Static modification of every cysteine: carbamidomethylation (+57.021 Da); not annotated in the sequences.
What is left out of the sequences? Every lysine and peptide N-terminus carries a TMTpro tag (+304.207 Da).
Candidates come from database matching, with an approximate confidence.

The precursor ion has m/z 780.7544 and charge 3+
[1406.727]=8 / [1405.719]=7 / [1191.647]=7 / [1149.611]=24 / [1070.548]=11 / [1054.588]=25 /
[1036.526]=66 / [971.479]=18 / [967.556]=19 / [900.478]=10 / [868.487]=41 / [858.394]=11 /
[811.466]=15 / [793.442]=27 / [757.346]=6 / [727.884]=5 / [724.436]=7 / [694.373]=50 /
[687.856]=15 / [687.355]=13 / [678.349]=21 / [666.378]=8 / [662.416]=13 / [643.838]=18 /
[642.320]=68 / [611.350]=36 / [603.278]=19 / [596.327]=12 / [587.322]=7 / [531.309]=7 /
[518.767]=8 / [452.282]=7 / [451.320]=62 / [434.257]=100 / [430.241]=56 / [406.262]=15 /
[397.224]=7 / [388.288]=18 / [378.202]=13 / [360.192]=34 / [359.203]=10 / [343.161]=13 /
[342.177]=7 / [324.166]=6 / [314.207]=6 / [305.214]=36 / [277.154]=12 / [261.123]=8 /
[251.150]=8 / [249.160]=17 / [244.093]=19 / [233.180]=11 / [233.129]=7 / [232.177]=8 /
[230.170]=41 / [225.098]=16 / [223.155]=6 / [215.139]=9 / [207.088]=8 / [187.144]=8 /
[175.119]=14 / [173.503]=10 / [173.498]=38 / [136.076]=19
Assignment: EPYVQDIHSVGSLCK
Posterior probability: 99%
Theoretical neutral mass: 2339.2441 Da | Intensity explained: 64% | Cleavages seen: 13 of 14 | Order not shown by the fragments: Q5-D6
Peak labels: 451.320 is y1, 611.350 is y2, 724.436 is y3, 811.466 is y4, 868.487 is y5, 967.556 is y6, 1054.588 is y7, 1191.647 is y8, 596.327 is y8++, 434.257 is b1, 531.309 is b2, 694.373 is b3, 793.442 is b4, 1036.526 is b6, 1149.611 is b7, 643.838 is b8++, 687.355 is b9++, 587.322 is y8-H2O++, 678.349 is b9-H2O++, 727.884 is b10-H2O++, 406.262 is a1, 666.378 is a3, 207.088 is int. HS-H2O, 223.155 is int. IH-CO, 225.098 is int. HS, 233.129 is int. PY-CO, 244.093 is int. QD, 251.150 is int. IH, 261.123 is int. PY, 324.166 is int. HSV, 343.161 is int. VQD, 360.192 is int. PYV, 603.278 is int. PYVQD, 136.076 is Y immonium, 305.214 is cleaved tag, 687.856 is b9++ 13C

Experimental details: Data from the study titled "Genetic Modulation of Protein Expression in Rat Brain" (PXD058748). Derived from Rattus norvegicus. Protease: trypsin. Run on Orbitrap Fusion, fragmented with HCD.